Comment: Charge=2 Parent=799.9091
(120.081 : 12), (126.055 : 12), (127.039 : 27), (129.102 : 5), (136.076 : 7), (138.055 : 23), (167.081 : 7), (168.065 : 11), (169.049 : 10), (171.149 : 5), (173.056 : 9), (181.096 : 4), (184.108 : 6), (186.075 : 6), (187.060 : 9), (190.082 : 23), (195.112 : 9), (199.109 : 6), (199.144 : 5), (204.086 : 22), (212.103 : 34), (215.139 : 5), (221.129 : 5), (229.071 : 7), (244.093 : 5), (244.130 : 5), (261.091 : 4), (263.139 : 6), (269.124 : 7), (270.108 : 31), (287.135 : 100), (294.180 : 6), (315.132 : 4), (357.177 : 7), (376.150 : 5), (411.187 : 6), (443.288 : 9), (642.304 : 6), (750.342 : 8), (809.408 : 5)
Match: VVEANELAMEIIPNG
Conf.: probable
PTMs: none | Molecular formula: C69H115N17O24S | Mass error: +0.9 ppm | Intensity explained: 42% | Bonds covered: 4 of 14 | Specificity: one end was not made by the enzyme | Residues the ladder does not order: E3-E6, L7-I12, N14-G15
Fragment assignments:
mz,ion
190.082,y2
287.135,y3
199.144,b2
642.304,b6
173.056,y2-NH3
269.124,y3-H2O
270.108,y3-NH3
809.408,b8-NH3
171.149,a2
315.132,int(EAN)
357.177,int(NEL)

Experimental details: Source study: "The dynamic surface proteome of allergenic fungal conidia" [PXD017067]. Sample conditions: organism: Alternaria alternata; material: resting conidia. Digestion: trypsin. Acquired on Q Exactive.